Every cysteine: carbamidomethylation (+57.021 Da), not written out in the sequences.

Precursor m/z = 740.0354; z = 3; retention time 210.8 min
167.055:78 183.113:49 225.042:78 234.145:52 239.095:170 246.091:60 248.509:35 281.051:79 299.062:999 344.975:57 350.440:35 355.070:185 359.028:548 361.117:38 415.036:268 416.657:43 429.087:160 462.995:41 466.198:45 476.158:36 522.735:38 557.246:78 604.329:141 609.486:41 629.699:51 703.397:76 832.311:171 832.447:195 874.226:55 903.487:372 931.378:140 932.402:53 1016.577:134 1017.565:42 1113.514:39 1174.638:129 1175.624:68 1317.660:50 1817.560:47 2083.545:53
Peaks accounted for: {"y2": 234.145, "b2": 246.091, "b3": 361.117, "y5": 604.329, "y6": 703.397, "b7": 832.311, "y7": 832.447, "y8": 903.487, "b8": 931.378, "y9": 1016.577, "y11": 1174.638}
Best hit: (+43.01)-AMDLDQDVLSALAEVEQLSK (99%)
PTMs: carbamylation on the N-terminus
Formula: C93H156N24O36S
Backbone bonds with an ion: 11 of 19
Protein's organism: Homo sapiens
Neutral mass: 2217.084 Da
Residues the ladder does not order: A1-M2, L4-D7, S10-A11, E16-L18, S19-K20

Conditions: Source species: Homo sapiens. Enzyme used for proteolysis: trypsin. Tandem mass spectra were obtained by HCD.